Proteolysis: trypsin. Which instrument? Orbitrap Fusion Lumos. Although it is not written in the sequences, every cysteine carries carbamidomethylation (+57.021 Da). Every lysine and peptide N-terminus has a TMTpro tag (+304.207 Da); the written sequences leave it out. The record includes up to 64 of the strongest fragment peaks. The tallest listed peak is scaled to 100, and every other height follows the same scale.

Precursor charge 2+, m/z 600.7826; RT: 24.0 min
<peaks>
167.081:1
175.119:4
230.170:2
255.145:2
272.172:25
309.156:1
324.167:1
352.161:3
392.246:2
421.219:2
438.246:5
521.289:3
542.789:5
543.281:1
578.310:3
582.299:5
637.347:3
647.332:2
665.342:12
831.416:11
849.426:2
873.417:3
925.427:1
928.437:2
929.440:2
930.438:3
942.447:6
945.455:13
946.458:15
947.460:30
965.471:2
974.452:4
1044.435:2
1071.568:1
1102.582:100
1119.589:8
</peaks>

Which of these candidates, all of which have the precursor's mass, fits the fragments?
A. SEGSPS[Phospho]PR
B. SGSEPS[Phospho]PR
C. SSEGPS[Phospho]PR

A (SEGSPS[Phospho]PR). Series b and y, matched ions: 6 for A, 4 for B and 4 for C.

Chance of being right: 0.99
Peak labels: {"y2": 272.172, "b4": 665.342, "b6-H3PO4": 831.416, "y6-H3PO4": 582.299, "y4-H3PO4": 438.246, "y1": 175.119, "a4": 637.347, "b3": 578.310, "b2": 521.289, "b4-H2O": 647.332, "y2-NH3": 255.145, "b1": 392.246}